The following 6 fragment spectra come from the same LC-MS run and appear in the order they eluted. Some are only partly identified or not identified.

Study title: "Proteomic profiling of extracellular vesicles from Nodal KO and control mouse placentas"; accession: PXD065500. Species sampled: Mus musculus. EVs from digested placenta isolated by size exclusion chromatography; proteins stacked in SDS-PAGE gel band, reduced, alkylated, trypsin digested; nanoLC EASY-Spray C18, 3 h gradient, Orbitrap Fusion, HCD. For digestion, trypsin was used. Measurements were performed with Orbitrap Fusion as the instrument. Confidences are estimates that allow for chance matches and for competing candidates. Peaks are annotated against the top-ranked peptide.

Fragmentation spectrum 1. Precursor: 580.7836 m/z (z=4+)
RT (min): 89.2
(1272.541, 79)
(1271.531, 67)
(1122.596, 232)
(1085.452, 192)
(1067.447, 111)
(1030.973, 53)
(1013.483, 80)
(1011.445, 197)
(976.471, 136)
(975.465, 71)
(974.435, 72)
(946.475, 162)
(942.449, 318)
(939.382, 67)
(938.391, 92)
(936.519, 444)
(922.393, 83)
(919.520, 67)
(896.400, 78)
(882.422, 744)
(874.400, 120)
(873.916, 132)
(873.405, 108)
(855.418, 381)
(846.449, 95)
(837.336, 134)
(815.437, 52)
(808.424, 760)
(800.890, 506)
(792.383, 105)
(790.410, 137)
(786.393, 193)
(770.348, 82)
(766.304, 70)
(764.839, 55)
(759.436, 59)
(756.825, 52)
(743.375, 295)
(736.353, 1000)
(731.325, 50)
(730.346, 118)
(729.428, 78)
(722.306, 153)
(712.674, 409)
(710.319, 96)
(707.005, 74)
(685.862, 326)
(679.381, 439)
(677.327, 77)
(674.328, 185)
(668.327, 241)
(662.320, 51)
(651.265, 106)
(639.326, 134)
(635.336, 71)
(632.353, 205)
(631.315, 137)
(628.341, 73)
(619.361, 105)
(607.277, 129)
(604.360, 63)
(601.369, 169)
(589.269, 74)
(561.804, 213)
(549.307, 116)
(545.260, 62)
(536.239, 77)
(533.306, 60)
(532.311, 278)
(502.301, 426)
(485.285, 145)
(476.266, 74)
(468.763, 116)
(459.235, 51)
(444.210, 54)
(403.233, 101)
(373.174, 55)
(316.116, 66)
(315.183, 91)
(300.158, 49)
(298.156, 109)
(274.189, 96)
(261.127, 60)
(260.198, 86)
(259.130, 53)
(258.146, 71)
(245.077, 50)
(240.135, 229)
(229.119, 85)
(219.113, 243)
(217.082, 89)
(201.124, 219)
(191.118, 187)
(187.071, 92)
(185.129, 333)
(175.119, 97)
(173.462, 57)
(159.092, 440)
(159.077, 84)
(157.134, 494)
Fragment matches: 260.198 -> y(2) | 532.311 -> y(5) | 679.381 -> y(6) | 808.424 -> y(7) | 936.519 -> y(8) | 468.763 -> y(8)++ | 1122.596 -> y(9) | 561.804 -> y(9)++ | 635.336 -> y(10)++ | 685.862 -> y(11)++ | 743.375 -> y(12)++ | 800.890 -> y(13)++ | 882.422 -> y(14)++ | 946.475 -> y(15)++ | 631.315 -> y(15)+++ | 674.328 -> y(16)+++ | 712.674 -> y(17)+++ | 736.353 -> y(18)+++ | 185.129 -> b(2) | 300.158 -> b(3) | 1030.973 -> b(17)++ | 258.146 -> y(5)-NH3++ | 790.410 -> y(7)-H2O | 792.383 -> y(13)-NH3++ | 873.916 -> y(14)-NH3++ | 157.134 -> a(2) | 159.077 -> int. GT | 187.071 -> int. AD | 217.082 -> int. DT | 245.077 -> int. DE | 315.183 -> int. WK | 316.116 -> int. ADE | 373.174 -> int. DEK | 444.210 -> int. ADEK | 536.239 -> int. DEKY | 159.092 -> immonium W | 533.306 -> y(5) isotope
Peptide call: IADEKYN(deam)DTFWKEFGTNIK
Confidence: 0.98
Share of listed intensity explained: 54%; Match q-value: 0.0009; Taxon: Mus musculus; Neutral mass: 2319.105 Da

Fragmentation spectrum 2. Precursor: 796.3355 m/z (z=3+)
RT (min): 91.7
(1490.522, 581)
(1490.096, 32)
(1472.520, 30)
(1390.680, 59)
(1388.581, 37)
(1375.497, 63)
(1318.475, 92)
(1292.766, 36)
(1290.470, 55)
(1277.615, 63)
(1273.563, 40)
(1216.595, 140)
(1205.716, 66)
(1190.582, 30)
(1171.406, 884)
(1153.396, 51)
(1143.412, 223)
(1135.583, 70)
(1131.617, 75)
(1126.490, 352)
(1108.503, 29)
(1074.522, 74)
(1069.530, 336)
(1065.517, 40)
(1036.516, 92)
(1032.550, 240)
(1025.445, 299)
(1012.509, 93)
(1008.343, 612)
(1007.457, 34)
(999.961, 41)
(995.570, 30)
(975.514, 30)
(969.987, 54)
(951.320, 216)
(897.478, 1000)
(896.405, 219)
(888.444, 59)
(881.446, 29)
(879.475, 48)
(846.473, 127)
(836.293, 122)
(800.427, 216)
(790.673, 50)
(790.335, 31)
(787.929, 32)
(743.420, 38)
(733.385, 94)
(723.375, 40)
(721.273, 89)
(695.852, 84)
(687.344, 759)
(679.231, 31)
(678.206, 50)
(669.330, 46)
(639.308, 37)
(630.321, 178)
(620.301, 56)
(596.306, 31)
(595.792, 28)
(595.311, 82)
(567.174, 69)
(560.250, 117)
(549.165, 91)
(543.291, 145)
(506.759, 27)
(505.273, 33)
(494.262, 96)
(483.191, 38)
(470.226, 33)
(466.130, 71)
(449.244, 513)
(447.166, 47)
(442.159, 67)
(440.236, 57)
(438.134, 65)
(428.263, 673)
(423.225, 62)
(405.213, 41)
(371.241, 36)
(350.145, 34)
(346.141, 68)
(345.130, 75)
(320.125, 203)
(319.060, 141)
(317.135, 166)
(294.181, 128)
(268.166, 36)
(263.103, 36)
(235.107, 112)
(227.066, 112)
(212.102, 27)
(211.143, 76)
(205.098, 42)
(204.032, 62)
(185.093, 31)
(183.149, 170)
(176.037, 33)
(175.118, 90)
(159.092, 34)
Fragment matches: 175.118 -> y(1) | 371.241 -> y(3) | 428.263 -> y(4) | 543.291 -> y(5) | 630.321 -> y(6) | 687.344 -> y(7) | 800.427 -> y(8) | 897.478 -> y(9) | 449.244 -> y(9)++ | 1012.509 -> y(10) | 506.759 -> y(10)++ | 1069.530 -> y(11) | 1216.595 -> y(12) | 447.166 -> b(3) | 560.250 -> b(4) | 721.273 -> b(5) | 836.293 -> b(6) | 951.320 -> b(7) | 1008.343 -> b(8) | 1171.406 -> b(9) | 1318.475 -> b(10) | 1375.497 -> b(11) | 1490.522 -> b(12) | 669.330 -> y(7)-H2O | 879.475 -> y(9)-H2O | 440.236 -> y(9)-H2O++ | 1153.396 -> b(9)-H2O | 1472.520 -> b(12)-H2O | 1143.412 -> a(9) | 1290.470 -> a(10) | 790.335 -> prec-H2O+++ | 183.149 -> int. PL-CO | 205.098 -> int. FG | 211.143 -> int. PL | 268.166 -> int. PLG | 320.125 -> int. FGD | 470.226 -> int. PLGSN[+0.9840] | 483.191 -> int. DGYF | 790.673 -> prec-H2O+++ isotope
Peptide call: RC[+58.0055]ELC[+58.0055]DDGYFGDPLGSN[+0.9840]GPVR
Confidence: 0.40
Other contenders: another sequence or form [0.60]
Neutral mass: 2385.985 Da

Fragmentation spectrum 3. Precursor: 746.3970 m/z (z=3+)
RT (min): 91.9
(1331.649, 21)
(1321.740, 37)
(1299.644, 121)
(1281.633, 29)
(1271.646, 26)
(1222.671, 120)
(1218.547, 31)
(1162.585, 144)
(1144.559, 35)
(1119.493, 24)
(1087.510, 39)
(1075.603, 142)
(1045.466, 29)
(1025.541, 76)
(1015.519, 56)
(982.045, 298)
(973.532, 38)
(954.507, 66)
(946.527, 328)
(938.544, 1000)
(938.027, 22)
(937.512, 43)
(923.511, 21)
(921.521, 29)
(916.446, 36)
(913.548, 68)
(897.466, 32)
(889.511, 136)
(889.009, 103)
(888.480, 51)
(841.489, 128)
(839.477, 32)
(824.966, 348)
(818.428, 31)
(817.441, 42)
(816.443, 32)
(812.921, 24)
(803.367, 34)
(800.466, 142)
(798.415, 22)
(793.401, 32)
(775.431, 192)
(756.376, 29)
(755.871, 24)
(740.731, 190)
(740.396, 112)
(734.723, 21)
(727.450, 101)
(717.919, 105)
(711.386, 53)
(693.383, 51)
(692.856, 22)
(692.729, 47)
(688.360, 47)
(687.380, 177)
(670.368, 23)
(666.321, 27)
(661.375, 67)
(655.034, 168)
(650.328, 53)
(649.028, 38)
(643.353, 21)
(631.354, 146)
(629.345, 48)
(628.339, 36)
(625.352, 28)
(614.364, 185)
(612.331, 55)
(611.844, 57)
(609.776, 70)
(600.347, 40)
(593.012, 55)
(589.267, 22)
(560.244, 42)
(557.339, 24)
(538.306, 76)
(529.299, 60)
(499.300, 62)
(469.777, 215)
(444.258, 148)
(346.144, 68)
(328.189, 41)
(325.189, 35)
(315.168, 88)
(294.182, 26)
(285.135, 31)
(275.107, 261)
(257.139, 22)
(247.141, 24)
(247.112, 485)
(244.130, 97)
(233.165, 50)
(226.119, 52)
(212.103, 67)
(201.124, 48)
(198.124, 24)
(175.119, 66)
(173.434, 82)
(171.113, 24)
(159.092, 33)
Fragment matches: 175.119 -> y(1) | 444.258 -> y(4) | 557.339 -> y(5) | 614.364 -> y(6) | 727.450 -> y(7) | 841.489 -> y(8) | 938.544 -> y(9) | 469.777 -> y(9)++ | 1075.603 -> y(10) | 538.306 -> y(10)++ | 1222.671 -> y(11) | 611.844 -> y(11)++ | 1321.740 -> y(12) | 661.375 -> y(12)++ | 717.919 -> y(13)++ | 775.431 -> y(14)++ | 824.966 -> y(15)++ | 889.009 -> y(16)++ | 946.527 -> y(17)++ | 631.354 -> y(17)+++ | 982.045 -> y(18)++ | 655.034 -> y(18)+++ | 692.729 -> y(19)+++ | 275.107 -> b(2) | 346.144 -> b(3) | 589.267 -> b(5) | 803.367 -> b(7) | 916.446 -> b(8) | 1015.519 -> b(9) | 1162.585 -> b(10) | 1299.644 -> b(11) | 650.328 -> b(11)++ | 755.871 -> b(13)++ | 897.466 -> b(16)++ | 921.521 -> y(9)-NH3 | 529.299 -> y(10)-H2O++ | 816.443 -> y(15)-NH3++ | 973.532 -> y(18)-NH3++ | 1281.633 -> b(11)-H2O | 247.112 -> a(2) | 1271.646 -> a(11) | 740.396 -> prec-H2O+++ | 740.731 -> prec-NH3+++ | 171.113 -> int. IG | 212.103 -> int. PN | 244.130 -> int. N[+0.9840]K | 247.141 -> int. VF | 257.139 -> int. FH-CO | 285.135 -> int. FH | 315.168 -> int. AN[+0.9840]K | 325.189 -> int. PNI | 328.189 -> int. VDL | 756.376 -> b(13)++ isotope | 889.511 -> y(16)++ isotope
Peptide call: C[+58.0055]LAN[+0.9840]KVDLVFHPNIGLPATR
Confidence: 0.85
Other contenders: another sequence or form [0.15]
Taxon: Mus musculus; Neutral mass: 2236.169 Da

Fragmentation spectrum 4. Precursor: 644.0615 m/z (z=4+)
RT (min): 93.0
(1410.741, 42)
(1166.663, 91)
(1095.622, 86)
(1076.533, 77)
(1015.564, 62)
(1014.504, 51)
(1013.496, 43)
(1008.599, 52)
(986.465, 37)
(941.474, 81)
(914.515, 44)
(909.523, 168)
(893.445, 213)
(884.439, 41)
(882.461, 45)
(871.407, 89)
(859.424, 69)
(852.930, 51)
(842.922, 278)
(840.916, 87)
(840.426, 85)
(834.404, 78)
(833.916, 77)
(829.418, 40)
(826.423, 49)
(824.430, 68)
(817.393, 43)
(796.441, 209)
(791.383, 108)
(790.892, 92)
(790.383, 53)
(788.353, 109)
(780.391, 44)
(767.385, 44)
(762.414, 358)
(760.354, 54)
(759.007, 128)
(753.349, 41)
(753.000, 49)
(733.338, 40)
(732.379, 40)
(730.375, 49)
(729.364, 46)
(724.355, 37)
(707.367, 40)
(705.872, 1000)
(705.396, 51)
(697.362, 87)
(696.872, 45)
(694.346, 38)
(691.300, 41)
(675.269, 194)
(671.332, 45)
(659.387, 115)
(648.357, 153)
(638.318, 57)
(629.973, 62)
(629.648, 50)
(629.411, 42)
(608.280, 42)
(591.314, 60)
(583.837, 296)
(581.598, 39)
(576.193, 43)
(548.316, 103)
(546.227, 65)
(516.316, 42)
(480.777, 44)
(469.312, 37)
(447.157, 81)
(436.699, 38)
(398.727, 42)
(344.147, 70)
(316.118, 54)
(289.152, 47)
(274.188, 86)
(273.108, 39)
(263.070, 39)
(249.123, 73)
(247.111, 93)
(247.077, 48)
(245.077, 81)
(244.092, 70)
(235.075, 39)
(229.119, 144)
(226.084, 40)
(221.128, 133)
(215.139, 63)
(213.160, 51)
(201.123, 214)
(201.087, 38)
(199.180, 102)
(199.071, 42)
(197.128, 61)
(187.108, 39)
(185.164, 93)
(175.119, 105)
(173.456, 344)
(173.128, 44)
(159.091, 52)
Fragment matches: 175.119 -> y(1) | 659.387 -> y(5) | 796.441 -> y(6) | 398.727 -> y(6)++ | 909.523 -> y(7) | 1008.599 -> y(8) | 1095.622 -> y(9) | 548.316 -> y(9)++ | 1166.663 -> y(10) | 583.837 -> y(10)++ | 648.357 -> y(11)++ | 1410.741 -> y(12) | 705.872 -> y(12)++ | 762.414 -> y(13)++ | 842.922 -> y(14)++ | 893.445 -> y(15)++ | 1014.504 -> y(17)++ | 229.119 -> b(2) | 344.147 -> b(3) | 546.227 -> b(5) | 675.269 -> b(6) | 788.353 -> b(7) | 696.872 -> y(12)-H2O++ | 697.362 -> y(12)-NH3++ | 833.916 -> y(14)-H2O++ | 834.404 -> y(14)-NH3++ | 884.439 -> y(15)-H2O++ | 941.474 -> y(16)-NH3++ | 201.123 -> a(2) | 760.354 -> a(7) | 185.164 -> int. VL-CO | 187.108 -> int. SV | 197.128 -> int. LT-H2O | 201.087 -> int. AE | 213.160 -> int. VL | 215.139 -> int. LT | 235.075 -> int. TC[+58.0055]-CO | 245.077 -> int. ED | 247.077 -> int. DM | 263.070 -> int. TC[+58.0055] | 316.118 -> int. N[+0.9840]EA | 447.157 -> int. EDMA
Peptide call: VEDMAELTC[+58.0055]LN[+0.9840]EASVLHNLKER
Confidence: 0.90
Taxon: Mus musculus; Neutral mass: 2572.217 Da

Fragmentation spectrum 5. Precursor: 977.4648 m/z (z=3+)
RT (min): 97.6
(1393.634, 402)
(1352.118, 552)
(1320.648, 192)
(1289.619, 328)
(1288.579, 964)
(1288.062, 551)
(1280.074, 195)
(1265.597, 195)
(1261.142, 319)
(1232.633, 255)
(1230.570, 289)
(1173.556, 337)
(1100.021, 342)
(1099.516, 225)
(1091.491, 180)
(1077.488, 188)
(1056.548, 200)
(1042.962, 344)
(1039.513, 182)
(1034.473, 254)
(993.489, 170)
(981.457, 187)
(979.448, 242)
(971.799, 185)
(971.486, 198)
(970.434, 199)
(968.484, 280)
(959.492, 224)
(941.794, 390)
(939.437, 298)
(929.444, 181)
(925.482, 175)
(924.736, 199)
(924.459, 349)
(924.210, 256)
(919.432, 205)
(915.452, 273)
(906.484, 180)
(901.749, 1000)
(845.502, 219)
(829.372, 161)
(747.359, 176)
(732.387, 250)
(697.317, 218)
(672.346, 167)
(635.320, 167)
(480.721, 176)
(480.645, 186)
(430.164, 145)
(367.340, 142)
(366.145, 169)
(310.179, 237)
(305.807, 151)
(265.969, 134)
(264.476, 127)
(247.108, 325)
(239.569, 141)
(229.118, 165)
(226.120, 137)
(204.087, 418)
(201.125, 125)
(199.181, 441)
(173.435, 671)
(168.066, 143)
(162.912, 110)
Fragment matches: 310.179 -> y(2) | 229.118 -> y(3)++ | 1393.634 -> y(10) | 697.317 -> y(10)++ | 829.372 -> y(12)++ | 1042.962 -> y(16)++ | 1099.516 -> y(17)++ | 1230.570 -> y(19)++ | 1288.062 -> y(20)++ | 1352.118 -> y(21)++ | 901.749 -> y(21)+++ | 939.437 -> y(22)+++ | 732.387 -> b(6) | 845.502 -> b(7) | 1034.473 -> b(17)++ | 970.434 -> y(15)-NH3++ | 199.181 -> a(2) | 971.486 -> prec-NH3+++ | 1100.021 -> y(17)++ isotope | 1288.579 -> y(20)++ isotope
Peptide call: LIKDDFLQQNGYTPYDRFC[+58.0055]PFYK picked at isotope +1
Confidence: 0.65
Other contenders: another sequence or form [0.35]
Neutral mass: 2929.373 Da (M+1 peak)

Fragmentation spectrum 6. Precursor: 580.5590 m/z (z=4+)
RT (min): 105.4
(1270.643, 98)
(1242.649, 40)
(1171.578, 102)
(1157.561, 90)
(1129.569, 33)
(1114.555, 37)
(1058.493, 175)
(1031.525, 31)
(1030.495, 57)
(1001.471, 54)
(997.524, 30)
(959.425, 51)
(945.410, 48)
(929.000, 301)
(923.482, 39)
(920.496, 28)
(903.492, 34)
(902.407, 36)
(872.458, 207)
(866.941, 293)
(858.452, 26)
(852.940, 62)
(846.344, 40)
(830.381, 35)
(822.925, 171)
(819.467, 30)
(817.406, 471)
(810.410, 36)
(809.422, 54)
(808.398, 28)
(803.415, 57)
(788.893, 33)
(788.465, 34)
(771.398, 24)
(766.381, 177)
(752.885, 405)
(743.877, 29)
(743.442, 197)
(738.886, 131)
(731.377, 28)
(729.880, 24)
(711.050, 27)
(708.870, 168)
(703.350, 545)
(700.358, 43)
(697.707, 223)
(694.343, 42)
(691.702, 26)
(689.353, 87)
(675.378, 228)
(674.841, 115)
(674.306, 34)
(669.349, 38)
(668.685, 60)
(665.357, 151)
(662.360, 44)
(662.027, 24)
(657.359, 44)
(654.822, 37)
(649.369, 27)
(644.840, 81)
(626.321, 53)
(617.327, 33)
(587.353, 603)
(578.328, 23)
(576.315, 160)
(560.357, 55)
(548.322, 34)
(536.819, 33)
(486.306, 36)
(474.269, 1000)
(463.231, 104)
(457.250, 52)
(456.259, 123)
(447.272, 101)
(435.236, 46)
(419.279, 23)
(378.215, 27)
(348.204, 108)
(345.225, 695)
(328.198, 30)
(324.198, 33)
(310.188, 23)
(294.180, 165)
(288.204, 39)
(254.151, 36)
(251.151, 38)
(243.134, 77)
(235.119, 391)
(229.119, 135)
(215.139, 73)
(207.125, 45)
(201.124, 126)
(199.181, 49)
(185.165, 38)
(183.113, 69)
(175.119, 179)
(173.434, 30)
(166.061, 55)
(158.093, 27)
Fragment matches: 175.119 -> y(1) | 288.204 -> y(2) | 345.225 -> y(3) | 474.269 -> y(4) | 587.353 -> y(5) | 294.180 -> y(5)++ | 743.442 -> y(7) | 644.840 -> y(11)++ | 708.870 -> y(12)++ | 766.381 -> y(13)++ | 822.925 -> y(14)++ | 872.458 -> y(15)++ | 929.000 -> y(16)++ | 997.524 -> y(17)++ | 665.357 -> y(17)+++ | 697.707 -> y(18)+++ | 229.119 -> b(2) | 463.231 -> b(4) | 576.315 -> b(5) | 675.378 -> b(6) | 788.465 -> b(7) | 903.492 -> b(8) | 731.377 -> b(12)++ | 788.893 -> b(13)++ | 817.406 -> b(14)++ | 866.941 -> b(15)++ | 923.482 -> b(16)++ | 158.093 -> y(1)-NH3 | 328.198 -> y(3)-NH3 | 456.259 -> y(4)-H2O | 1001.471 -> y(9)-H2O | 700.358 -> y(12)-NH3++ | 920.496 -> y(16)-NH3++ | 808.398 -> b(14)-H2O++ | 201.124 -> a(2) | 435.236 -> a(4) | 548.322 -> a(5) | 207.125 -> int. PH-CO | 215.139 -> int. LE-CO | 235.119 -> int. PH | 243.134 -> int. LE | 251.151 -> int. HL | 348.204 -> int. PHL | 447.272 -> int. PHLV | 560.357 -> int. PHLVL
Peptide call: LDPHLVLDQLRC[+58.0055]N[+0.9840]GVLEGIR
Confidence: 0.90
Neutral mass: 2318.207 Da